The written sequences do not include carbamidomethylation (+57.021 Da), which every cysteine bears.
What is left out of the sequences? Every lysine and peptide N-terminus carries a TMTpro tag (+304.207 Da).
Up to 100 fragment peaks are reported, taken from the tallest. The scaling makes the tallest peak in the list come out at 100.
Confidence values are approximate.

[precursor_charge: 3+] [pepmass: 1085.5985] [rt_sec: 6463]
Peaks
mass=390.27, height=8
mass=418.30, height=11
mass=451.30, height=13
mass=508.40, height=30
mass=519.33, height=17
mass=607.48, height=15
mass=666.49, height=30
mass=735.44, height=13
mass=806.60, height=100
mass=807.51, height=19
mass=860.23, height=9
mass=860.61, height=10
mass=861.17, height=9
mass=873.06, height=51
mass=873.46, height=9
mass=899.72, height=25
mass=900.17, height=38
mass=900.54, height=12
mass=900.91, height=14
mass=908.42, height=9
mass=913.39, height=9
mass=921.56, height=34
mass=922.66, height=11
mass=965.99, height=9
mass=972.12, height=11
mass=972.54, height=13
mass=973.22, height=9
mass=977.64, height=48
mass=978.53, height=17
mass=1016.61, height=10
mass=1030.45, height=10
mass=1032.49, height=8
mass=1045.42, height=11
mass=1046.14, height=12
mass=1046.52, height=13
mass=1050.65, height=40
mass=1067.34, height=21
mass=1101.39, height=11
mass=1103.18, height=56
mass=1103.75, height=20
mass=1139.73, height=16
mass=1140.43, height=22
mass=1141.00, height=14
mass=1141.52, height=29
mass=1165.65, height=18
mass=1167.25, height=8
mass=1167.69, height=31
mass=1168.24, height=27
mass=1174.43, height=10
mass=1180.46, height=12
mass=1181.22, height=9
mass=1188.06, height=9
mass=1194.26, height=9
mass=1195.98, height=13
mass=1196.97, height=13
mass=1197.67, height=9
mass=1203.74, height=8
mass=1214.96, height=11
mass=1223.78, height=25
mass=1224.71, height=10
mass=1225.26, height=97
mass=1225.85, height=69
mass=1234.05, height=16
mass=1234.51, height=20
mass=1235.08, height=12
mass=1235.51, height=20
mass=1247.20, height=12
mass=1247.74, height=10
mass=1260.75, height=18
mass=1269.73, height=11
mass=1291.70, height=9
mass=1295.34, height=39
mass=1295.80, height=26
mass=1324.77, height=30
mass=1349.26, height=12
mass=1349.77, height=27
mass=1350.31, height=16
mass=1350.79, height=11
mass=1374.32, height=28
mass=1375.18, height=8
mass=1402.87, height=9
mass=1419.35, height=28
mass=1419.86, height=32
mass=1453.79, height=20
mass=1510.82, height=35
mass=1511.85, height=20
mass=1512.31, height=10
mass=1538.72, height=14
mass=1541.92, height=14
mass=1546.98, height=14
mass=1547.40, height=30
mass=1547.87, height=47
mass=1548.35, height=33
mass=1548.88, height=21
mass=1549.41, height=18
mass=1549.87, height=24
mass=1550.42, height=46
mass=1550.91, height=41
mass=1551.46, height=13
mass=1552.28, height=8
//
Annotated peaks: y1 +K = 451.30 | y2 +G = 508.40 | y3 +V = 607.48 | y4 +Q = 735.44 | y5 +A = 806.60 | y6 +N(+0.98) = 921.56 | y7 +E = 1050.65 | y8 +D = 1165.65 | y10^2 +KF = 873.06 | y12^2 +AD = 965.99 | y13^2 +T = 1016.61 | y15^2 +FV = 1139.73 | y18^2 +PVD = 1295.34 | y20^2 +TF = 1419.35 | b1 +I = 418.30 | b2 +T = 519.33 | b3 +F = 666.49 | b6 +PVD = 977.64 | b8 +FV = 1223.78 | b11 +TAD = 1510.82 | b12^2 +K = 972.12 | b14^2 +FD = 1103.18 | b15^2 +E = 1167.69 | b16^2 +N(+0.98) = 1225.26 | b17^2 +A = 1260.75 | b19^2 +QV = 1374.32 | b20^2 +G = 1402.87 | b9 or b18^2 = 1324.77 | y5+i = 807.51 | y6+i = 922.66 | b6+i = 978.53 | b8+i = 1224.71 | b11+i = 1511.85
Peptide: ITFPVDFVTADKFDEN(+0.98)AQVGK - confident
Share of listed intensity explained: 45%
Bonds covered: 16 of 20
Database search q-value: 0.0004
Precursor neutral mass: 3253.774 Da

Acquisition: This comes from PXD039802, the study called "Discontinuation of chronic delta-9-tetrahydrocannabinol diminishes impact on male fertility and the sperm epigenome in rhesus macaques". The sample material stems from Macaca mulatta. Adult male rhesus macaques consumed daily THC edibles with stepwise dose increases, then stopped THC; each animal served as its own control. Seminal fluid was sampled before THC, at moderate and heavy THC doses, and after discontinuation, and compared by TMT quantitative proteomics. The sample: run type: fraction series; material: seminal fluid; mixed conditions: pre-THC, moderate THC, heavy THC and post-discontinuation samples plus pooled reference. Digestion of the proteins employed trypsin. Acquired on Orbitrap Fusion. Fragments were measured at unit resolution, so match them within 0.5 m/z.